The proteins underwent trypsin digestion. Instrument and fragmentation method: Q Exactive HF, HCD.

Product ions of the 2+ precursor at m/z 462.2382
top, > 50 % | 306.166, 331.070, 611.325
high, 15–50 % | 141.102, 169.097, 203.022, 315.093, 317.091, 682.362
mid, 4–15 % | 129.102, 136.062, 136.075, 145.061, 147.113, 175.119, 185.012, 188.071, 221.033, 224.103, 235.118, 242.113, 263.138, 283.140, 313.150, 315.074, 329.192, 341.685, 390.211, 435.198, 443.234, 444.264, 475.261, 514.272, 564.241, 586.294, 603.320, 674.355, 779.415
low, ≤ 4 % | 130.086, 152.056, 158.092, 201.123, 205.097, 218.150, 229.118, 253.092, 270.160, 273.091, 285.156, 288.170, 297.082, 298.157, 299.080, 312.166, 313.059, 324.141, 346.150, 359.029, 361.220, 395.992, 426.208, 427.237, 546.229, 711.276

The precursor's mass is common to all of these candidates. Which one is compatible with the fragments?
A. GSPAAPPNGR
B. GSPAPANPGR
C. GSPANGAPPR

B fits best. Count of matched b and y ions: 11 for A, 13 for B and 10 for C.

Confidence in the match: confident
Peaks accounted for: 145.061 is b2 | 158.092 is y1-NH3 | 175.119 is y1 | 224.103 is b3-H2O | 242.113 is b3 | 283.140 is internal PAN | 285.156 is a4 | 306.166 is y6²⁺ | 312.166 is y3-NH3 | 313.150 is b4 | 329.192 is y3 | 341.685 is y7²⁺ | 390.211 is y8²⁺ | 426.208 is y4-NH3 | 443.234 is y4 | 514.272 is y5 | 611.325 is y6 | 682.362 is y7 | 779.415 is y8
Probable co-eluting peptide: HPEAEM(+15.99)AQNSVR, 3+, precursor 462.21. Ions: 235.118 is b2 | 361.220 is y3 | 435.198 is b4 | 475.261 is y4 | 564.241 is b5 | 603.320 is y5 | 674.355 is y6 | 711.276 is b6